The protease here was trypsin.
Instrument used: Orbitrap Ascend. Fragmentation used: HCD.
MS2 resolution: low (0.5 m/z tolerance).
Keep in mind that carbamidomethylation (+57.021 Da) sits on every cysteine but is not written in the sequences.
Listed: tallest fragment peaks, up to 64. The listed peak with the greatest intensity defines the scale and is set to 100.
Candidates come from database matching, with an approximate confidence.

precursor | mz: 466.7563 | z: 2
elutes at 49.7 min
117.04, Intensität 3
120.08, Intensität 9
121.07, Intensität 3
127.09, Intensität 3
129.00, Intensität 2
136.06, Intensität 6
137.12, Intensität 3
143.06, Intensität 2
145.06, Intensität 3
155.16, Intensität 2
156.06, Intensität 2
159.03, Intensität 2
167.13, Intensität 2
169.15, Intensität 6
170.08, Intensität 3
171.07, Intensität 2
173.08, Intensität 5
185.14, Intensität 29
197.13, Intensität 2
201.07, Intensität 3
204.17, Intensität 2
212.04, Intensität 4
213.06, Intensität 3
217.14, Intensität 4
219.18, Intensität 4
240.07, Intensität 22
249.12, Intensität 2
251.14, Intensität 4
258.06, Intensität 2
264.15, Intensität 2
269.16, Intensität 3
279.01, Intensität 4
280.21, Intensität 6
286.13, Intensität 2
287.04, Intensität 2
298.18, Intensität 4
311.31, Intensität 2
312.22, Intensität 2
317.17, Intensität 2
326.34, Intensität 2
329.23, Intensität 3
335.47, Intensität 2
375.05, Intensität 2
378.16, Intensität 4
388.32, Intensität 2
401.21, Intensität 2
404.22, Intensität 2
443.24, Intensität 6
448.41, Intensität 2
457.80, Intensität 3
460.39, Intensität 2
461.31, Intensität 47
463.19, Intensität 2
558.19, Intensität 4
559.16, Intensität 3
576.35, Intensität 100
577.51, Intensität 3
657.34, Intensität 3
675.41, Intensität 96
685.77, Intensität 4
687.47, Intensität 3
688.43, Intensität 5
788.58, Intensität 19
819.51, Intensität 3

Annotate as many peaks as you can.
117.04 -> a2 | 127.09 -> b2-18 | 136.06 -> imm(Y) | 145.06 -> b2 | 167.13 -> y1-18 | 185.14 -> y1 | 240.07 -> b3-18 | 298.18 -> y2 | 461.31 -> y3 | 576.35 -> y4 | 577.51 -> y4+i | 657.34 -> y5-18 | 675.41 -> y5 | 788.58 -> y6

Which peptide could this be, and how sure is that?
GSLVDYLR[Label:13C(6)15N(4)]
Match confidence: confident